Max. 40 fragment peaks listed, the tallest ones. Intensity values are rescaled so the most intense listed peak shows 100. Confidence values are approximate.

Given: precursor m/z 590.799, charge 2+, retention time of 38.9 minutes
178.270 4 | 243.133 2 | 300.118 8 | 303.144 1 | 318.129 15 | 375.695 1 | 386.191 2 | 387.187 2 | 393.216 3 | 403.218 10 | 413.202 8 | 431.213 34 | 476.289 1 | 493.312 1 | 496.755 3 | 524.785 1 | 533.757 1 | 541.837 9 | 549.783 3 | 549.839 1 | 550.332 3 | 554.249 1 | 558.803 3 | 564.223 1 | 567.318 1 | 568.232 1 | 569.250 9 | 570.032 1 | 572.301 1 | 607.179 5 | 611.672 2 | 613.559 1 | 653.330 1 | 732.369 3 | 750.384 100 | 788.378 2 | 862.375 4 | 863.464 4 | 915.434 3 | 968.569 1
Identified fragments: 393.22 = y3 +VM(+15.99)K; 653.33 = y5 +PY; 750.38 = y6 +P; 375.70 = y6^2; 863.46 = y7 +I; 496.76 = y8^2 +E; 318.13 = b3 +STE; 431.21 = b4 +I; 788.38 = b7 +PPY; 300.12 = b3-H2O; 413.20 = b4-H2O; 403.22 = a4; 243.13 = int. EI
Best match: STEIPPYVM(+15.99)K
Posterior probability: 99%
Runners-up: none
PTMs: oxidation on M9
Backbone bonds with an ion: 5 of 9
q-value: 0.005
Organism: Homo sapiens
Measured neutral mass: 1179.583 Da
Stretches of unproven order: S1-T2, P6-Y7, V8-K10

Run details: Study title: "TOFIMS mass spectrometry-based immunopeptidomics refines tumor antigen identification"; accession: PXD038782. Source species: Homo sapiens. The sample: extract: HLA ligand immunoaffinity purification; method: Orbitrap Fusion Lumos DDA. No protease was added before measurement. Fragmentation mode: CID.